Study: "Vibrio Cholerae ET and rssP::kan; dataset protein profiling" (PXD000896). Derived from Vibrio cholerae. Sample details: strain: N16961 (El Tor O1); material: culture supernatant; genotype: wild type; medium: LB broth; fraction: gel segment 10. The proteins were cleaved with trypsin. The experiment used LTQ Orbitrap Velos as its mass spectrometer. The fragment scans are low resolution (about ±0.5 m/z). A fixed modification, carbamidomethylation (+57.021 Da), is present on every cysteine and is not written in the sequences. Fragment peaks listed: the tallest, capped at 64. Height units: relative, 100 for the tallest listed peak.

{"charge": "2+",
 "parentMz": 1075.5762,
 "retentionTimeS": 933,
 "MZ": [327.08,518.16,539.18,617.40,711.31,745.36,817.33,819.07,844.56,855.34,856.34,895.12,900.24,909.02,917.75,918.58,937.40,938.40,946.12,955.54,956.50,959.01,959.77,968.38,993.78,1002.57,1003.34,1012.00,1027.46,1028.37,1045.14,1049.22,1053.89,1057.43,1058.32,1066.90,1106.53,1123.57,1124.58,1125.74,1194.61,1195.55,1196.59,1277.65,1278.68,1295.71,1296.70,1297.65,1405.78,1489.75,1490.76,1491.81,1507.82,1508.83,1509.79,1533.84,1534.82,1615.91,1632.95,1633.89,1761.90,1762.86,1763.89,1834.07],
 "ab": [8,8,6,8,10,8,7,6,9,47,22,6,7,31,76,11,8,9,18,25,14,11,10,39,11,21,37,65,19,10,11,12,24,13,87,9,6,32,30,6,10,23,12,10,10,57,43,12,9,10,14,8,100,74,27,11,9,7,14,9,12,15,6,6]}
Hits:
1) SQTPTKPDTAPAPLKVEQNK | confident
Mods: none; Matched intensity: 64%; Cleavages seen: 13 of 19; Neutral mass: 2149.138 Da
Fragment matches:
518.16	y4
617.40	y5
745.36	y6
855.34	b8
856.34	b8 isotope
917.75	y17++
938.40	b9-H2O
955.54	y8
956.50	b9
959.01	y18-H2O++
968.38	y18++
1002.57	b19++
1027.46	b10
1028.37	b10 isotope
1123.57	y10
1124.58	b11
1125.74	b11 isotope
1194.61	y11
1195.55	b12
1196.59	b12 isotope
1277.65	y12-H2O
1295.71	y12
1296.70	y12 isotope
1405.78	b14
1489.75	y14-H2O
1490.76	y14-NH3
1491.81	y14-NH3 isotope
1507.82	y14
1508.83	y14 isotope
1533.84	b15
1534.82	b15 isotope
1615.91	b16-NH3
1632.95	b16
1633.89	b16 isotope
1761.90	b17
1762.86	b17 isotope
1834.07	y17